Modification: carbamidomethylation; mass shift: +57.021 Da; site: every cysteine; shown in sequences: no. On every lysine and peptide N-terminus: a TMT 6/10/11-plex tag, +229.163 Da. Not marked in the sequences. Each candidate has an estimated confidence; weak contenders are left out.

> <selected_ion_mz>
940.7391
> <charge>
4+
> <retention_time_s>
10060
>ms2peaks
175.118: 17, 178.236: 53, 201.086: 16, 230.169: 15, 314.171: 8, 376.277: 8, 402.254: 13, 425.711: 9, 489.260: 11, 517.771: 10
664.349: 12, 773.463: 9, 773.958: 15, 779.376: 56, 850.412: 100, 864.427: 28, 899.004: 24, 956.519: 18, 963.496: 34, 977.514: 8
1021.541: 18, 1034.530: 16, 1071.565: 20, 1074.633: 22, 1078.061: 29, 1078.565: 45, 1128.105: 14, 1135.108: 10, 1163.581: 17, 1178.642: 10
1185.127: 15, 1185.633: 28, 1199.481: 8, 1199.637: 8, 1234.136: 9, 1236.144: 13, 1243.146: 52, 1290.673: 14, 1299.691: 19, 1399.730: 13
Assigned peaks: 175.118 y1 | 201.086 internal AE | 230.169 cleaved tag | 314.171 internal IAE | 402.254 b2 | 664.349 b4 | 773.463 y6 | 773.958 y11 2+ | 779.376 b5 | 850.412 b6 | 899.004 y13 2+ | 956.519 y14 2+ | 963.496 b7 | 1034.530 b8 | 1074.633 y9 | 1078.061 y16 2+ | 1078.565 y16 2+ M+1 | 1163.581 b9 | 1185.127 y18 2+ | 1185.633 y18 2+ M+1 | 1234.136 y19-NH3 2+ | 1290.673 y20-NH3 2+
Sequence: TAFDDAIAELDTLNEDSYKDSTLIMQLLR
Match confidence: near certain
Other possibilities: none close
Modified residues: only the fixed ones
Chemical formula: C159[13C]8H269N37[15N]2O56S
Calculated mass: 3758.9330 Da
Precursor error: -1.5 ppm
Share of listed intensity explained: 63%
Bond coverage: 15 of 28
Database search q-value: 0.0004
Source protein: 14-3-3 domain-containing protein (YWHAG, A0ABI7WEA2)
Precursor neutral mass: 3758.927 Da

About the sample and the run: The biological material was derived from Felis catus. Sample details: material: kidney cortex. Protease used: trypsin. Acquired on Orbitrap Fusion Lumos.